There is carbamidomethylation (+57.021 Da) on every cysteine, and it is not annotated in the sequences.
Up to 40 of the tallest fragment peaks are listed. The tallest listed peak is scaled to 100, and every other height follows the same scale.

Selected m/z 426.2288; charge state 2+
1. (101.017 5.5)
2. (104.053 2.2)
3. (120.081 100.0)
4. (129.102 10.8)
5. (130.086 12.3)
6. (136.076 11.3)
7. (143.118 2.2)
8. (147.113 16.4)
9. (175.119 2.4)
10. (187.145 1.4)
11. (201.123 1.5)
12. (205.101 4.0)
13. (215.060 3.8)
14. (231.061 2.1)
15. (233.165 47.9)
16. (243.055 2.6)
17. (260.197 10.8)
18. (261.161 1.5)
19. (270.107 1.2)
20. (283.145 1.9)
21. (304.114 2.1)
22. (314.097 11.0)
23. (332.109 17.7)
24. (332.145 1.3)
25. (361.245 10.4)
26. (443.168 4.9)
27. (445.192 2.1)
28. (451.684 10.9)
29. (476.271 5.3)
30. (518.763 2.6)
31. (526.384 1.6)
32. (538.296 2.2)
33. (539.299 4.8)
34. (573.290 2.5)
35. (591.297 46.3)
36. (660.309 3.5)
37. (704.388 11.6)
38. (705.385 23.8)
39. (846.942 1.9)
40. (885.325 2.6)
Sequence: FIDDTLK (99%)
Modified residues: none; Chemical formula: C39H62N8O13; Theoretical neutral mass: 850.4436 Da; Error: -0.7 ppm; Explained intensity: 75%; Bonds covered: 6 of 6; Stretches of unproven order: none
Marked peaks: 120.081 is imm F; 233.165 is a(2); 591.297 is y(5); 332.109 is internal DDT; 147.113 is y(1); 130.086 is y(1)-NH3; 704.388 is y(6); 314.097 is internal DDT-H2O; 129.102 is y(1)-H2O; 260.197 is y(2); 361.245 is y(3); 476.271 is y(4); 573.290 is y(5)-H2O; 231.061 is internal DD; 445.192 is internal IDDT; 261.161 is b(2)

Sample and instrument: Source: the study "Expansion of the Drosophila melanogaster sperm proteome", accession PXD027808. Species of origin: Drosophila melanogaster. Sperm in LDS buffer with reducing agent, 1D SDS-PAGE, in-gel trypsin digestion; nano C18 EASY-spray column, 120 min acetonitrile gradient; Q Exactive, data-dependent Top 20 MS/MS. Sample details: strain: w1118; material: sperm from seminal vesicles; time: 7 days old; medium: cornmeal medium. The digest was prepared with trypsin. Instrument | Q Exactive.